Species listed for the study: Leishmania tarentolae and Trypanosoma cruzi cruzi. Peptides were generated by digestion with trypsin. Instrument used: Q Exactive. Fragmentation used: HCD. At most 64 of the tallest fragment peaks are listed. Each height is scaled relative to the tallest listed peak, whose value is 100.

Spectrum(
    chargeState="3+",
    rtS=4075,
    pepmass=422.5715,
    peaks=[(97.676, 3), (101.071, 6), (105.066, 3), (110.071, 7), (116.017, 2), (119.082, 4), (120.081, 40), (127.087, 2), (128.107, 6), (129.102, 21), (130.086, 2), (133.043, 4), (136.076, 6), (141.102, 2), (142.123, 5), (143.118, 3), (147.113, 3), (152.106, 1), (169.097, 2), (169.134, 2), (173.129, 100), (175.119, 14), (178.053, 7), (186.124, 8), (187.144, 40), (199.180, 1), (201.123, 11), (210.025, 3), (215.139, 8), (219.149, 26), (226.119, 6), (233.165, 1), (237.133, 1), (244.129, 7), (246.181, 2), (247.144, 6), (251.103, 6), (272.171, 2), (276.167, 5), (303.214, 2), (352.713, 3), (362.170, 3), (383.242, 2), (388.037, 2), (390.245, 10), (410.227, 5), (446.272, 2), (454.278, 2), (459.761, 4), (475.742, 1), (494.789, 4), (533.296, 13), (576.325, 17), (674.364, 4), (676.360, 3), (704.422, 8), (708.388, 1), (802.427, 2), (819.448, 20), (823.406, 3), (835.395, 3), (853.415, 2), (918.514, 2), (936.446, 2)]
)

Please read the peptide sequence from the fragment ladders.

The 3+ precursor at m/z 422.5715 corresponds to a neutral mass of 1264.693 Da.

y ions: C-terminus first, starting mass water plus a proton (19.018):
y1 175.119: +156.101 = R
y2 303.214: +128.095 = K
y3 390.245: +87.031 = S
y4 576.325: +186.080 = W
y5 704.422: +128.097 = K
y6 819.448: +115.026 = D
y7 918.514: +99.066 = V
From the final y ion to the whole peptide (MH+): 347.19 = a stretch that the mass alone does not identify

These singly charged ions give only part of the sequence: {347.19}VDKWSKR.

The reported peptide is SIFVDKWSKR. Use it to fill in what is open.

SIF weighs 347.185, for the gap of 347.19.
Peptide mass: 1264.693 Da (calculated).

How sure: secure, 99%
Peak labels:
120.081 → imm. F
173.129 → a2
175.119 → y1
201.123 → b2
219.149 → FV-CO internal
244.129 → DK internal
247.144 → FV internal
303.214 → y2
352.713 → y5++
362.170 → FVD internal
390.245 → y3
410.227 → y6++
459.761 → y7++
533.296 → y8++
576.325 → y4
704.422 → y5
802.427 → y6-NH3
819.448 → y6
918.514 → y7